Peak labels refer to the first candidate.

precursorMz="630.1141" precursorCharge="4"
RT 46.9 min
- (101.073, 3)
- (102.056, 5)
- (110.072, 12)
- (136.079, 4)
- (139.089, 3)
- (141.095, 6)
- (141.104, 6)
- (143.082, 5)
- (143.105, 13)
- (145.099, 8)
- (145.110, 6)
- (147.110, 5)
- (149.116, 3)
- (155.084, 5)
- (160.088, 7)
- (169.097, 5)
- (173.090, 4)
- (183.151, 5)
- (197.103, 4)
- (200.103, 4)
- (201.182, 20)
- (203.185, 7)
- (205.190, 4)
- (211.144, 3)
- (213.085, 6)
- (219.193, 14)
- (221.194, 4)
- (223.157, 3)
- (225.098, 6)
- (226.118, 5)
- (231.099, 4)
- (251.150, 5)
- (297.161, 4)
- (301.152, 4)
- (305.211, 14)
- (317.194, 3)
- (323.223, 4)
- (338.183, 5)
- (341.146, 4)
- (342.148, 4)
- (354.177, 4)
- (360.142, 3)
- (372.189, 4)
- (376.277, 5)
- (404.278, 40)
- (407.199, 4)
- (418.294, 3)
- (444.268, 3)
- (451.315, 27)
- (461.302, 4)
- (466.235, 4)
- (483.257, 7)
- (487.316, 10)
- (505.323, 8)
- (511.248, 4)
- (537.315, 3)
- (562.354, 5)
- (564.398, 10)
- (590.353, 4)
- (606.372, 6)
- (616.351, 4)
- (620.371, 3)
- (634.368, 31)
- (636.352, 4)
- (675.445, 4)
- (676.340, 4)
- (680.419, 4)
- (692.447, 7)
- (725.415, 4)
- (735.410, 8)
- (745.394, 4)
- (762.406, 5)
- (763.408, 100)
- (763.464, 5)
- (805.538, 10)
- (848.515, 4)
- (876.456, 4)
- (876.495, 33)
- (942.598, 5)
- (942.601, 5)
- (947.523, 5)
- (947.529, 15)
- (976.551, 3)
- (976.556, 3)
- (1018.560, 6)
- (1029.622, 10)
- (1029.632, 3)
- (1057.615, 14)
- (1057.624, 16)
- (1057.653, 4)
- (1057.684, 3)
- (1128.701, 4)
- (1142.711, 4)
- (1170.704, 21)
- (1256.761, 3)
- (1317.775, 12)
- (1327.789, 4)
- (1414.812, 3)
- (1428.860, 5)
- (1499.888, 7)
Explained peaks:
* 102.056 = immonium E
* 110.072 = immonium H
* 143.082 = int AA
* 173.090 = int AT
* 197.103 = int SH-CO
* 200.103 = int AQ
* 225.098 = int SH
* 251.150 = int HL
* 305.211 = intact tag
* 338.183 = int SHL
* 372.189 = int ATAQ
* 376.277 = a1
* 404.278 = b1
* 451.315 = y1
* 466.235 = int SHLQ
* 487.316 = b2-H2O
* 505.323 = b2
* 564.398 = y2
* 606.372 = a3
* 616.351 = b3-H2O
* 620.371 = y8-NH3++
* 634.368 = b3
* 692.447 = y3
* 735.410 = a4
* 745.394 = b4-H2O
* 763.408 = b4
* 805.538 = y4
* 876.495 = b5
* 942.601 = y5
* 947.529 = b6
* 1018.560 = b7
* 1029.632 = y6
* 1128.701 = y7
* 1256.761 = y8
* 1327.789 = y9
* 1428.860 = y10
* 1499.888 = y11
Top candidate: [iTRAQ8plex]-VTEELAAATAQVSHLQLK[iTRAQ8plex], 0.99
Modifications: an iTRAQ 8-plex tag on the N-terminus and an iTRAQ 8-plex tag on K18
Elemental formula: C97[13C]14H189N29[15N]2O34
Calculated mass: 2516.4424 Da
Intensity explained: 55%
Bond coverage: 17 of 17
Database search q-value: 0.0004
Taxon: Mus musculus
Residues whose order the peaks leave open: none

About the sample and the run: Organism: Mus musculus. The protein sample was treated with trypsin for digestion. The mass spectrometer used for acquisition was TripleTOF 5600.